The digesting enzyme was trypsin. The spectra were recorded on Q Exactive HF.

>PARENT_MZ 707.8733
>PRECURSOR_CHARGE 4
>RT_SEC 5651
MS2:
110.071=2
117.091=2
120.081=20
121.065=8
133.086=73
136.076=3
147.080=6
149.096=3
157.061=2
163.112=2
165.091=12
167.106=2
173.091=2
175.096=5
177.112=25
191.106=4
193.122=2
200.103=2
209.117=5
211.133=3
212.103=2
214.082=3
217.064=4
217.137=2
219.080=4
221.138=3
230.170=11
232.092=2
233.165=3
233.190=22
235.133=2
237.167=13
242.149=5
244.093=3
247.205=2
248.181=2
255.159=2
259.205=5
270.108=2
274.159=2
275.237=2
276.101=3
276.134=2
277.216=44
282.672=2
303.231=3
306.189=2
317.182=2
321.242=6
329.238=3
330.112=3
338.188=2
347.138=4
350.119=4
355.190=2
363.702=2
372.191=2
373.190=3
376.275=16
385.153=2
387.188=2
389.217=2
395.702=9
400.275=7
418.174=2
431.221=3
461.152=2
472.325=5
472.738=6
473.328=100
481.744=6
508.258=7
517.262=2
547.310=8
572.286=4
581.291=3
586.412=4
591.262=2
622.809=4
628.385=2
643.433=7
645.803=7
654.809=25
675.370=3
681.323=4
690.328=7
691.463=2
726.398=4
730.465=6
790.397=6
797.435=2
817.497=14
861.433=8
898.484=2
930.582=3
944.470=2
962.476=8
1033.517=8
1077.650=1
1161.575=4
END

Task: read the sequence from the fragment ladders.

Since the precursor at m/z 707.8733 has charge 4+, its neutral mass is 2827.464 Da.

Take water plus a proton (19.018) as the start and read the y series from the C-terminus:
y1 376.275: +357.257 = K(+229.16)
y2 473.328: +97.053 = P
y3 586.412: +113.084 = L/I
y4 643.433: +57.021 = G
y5 730.465: +87.032 = S
y6 817.497: +87.032 = S
y7 930.582: +113.085 = L/I
y8 1077.650: +147.068 = F
Mass difference, last y ion to MH+: 1750.82 = unidentified residues

b series read N-terminus first; origin at a proton (1.007):
b1 329.238: +328.231 = V with the terminal +229.16
b2 400.275: +71.037 = A
b3 547.310: +147.035 = M(+15.99)
b4 675.370: +128.060 = Q
b5 790.397: +115.027 = D
b6 861.433: +71.036 = A
b7 962.476: +101.043 = T
b8 1033.517: +71.041 = A
b9 1161.575: +128.058 = Q

The complement of y 1077.650 lies 590.25 from b 1161.575: unidentified residues

These steps get as far as [+229.1629]-VAM[+15.9949]QDATAQ[590.25 Da]FLSSGLPK[+229.1629], leaving the gaps open. Read L as L or I.

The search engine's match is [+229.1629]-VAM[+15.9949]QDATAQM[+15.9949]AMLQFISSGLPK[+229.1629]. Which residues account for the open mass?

Gap 590.25 -> M[+15.9949]AMLQ (590.256)
Whole peptide: calculated 2827.469 Da, measured 2827.464.

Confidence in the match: very strong
Peak assignments: 120.081 (immonium F), 214.082 (internal SSG-H2O), 230.170 (whole tag), 232.092 (internal SSG), 237.167 (y2^2+), 329.238 (b1), 347.138 (internal AM[+15.9949]Q), 350.119 (internal M[+15.9949]AM), 373.190 (internal MLQ), 376.275 (y1), 389.217 (internal LQF), 400.275 (b2), 418.174 (internal AQM[+15.9949]A), 473.328 (y2), 547.310 (b3), 586.412 (y3), 643.433 (y4), 675.370 (b4), 726.398 (b5-CH4SO), 730.465 (y5), 790.397 (b5), 797.435 (b6-CH4SO), 817.497 (y6), 861.433 (b6), 898.484 (y14^2+), 930.582 (y7), 944.470 (b7-H2O), 962.476 (b7), 1033.517 (b8), 1077.650 (y8), 1161.575 (b9)